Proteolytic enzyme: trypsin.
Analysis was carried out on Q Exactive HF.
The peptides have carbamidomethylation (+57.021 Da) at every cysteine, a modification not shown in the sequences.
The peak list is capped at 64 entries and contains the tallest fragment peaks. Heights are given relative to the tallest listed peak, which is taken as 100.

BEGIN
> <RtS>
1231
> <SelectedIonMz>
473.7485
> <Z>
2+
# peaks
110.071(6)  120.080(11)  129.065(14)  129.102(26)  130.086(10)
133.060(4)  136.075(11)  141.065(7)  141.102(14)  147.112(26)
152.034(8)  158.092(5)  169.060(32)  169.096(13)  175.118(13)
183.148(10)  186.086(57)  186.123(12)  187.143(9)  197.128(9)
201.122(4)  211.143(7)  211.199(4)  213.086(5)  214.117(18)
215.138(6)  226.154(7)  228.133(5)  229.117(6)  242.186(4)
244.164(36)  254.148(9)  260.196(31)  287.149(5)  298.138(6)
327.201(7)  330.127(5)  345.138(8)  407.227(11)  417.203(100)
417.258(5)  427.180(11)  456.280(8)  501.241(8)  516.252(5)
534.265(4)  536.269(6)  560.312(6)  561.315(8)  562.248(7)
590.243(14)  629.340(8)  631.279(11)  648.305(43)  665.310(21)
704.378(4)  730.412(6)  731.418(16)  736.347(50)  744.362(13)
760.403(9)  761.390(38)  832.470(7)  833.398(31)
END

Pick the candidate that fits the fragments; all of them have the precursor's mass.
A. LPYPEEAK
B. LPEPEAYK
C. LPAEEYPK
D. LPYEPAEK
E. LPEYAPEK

C, sequence LPAEEYPK. The number of matched b and y ions is 6 for A, 5 for B, 9 for C, 6 for D and 5 for E.

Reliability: near certain
Peaks accounted for:
  129.102 y(1)-H2O
  130.086 y(1)-NH3
  136.075 imm. Y
  147.112 y(1)
  183.148 a(2)
  211.143 b(2)
  226.154 y(2)-H2O
  244.164 y(2)
  298.138 internal-PAE
  330.127 internal-AEE
  407.227 y(3)
  417.203 y(7)^2+
  427.180 internal-PAEE
  536.269 y(4)
  590.243 internal-PAEEY
  665.310 y(5)
  736.347 y(6)
  833.398 y(7)